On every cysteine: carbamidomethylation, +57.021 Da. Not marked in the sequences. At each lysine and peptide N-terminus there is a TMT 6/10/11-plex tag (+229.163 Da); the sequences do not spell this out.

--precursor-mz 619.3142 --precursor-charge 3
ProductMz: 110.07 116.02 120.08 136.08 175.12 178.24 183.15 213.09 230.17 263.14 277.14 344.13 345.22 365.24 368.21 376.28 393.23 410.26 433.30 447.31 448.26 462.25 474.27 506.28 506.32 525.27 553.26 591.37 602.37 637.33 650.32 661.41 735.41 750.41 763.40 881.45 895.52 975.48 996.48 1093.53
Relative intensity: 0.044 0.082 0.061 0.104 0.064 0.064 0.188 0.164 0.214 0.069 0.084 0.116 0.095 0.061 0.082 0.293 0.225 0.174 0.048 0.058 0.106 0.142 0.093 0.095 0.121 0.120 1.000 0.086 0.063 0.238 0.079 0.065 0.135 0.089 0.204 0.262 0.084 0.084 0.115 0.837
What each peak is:
175.12,y(1)
345.22,y(3)
474.27,y(4)
637.33,y(5)
750.41,y(6)
881.45,y(7)
996.48,y(8)
1093.53,y(9)
393.23,b(1)
553.26,b(2)
650.32,b(3)
763.40,b(4)
975.48,b(6)
365.24,a(1)
525.27,a(2)
735.41,a(4)
213.09,internal PD
344.13,internal PDM
136.08,immonium Y
230.17,whole tag
Peptide candidates:
  YCPIPDMLYELGR, near certain, 99%
Molecular formula: C81[13C]4H131N18[15N]O23S2
Calculated mass: 1854.9211 Da
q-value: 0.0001
Neutral mass: 1854.921 Da
Residues whose order the peaks leave open: L11-G12

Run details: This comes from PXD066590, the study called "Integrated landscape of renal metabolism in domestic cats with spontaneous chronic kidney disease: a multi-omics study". The biological source of the sample is Felis catus. Experimental condition: material: kidney medulla. Protein cleavage by trypsin. The mass spectrometer used for acquisition was Orbitrap Fusion Lumos.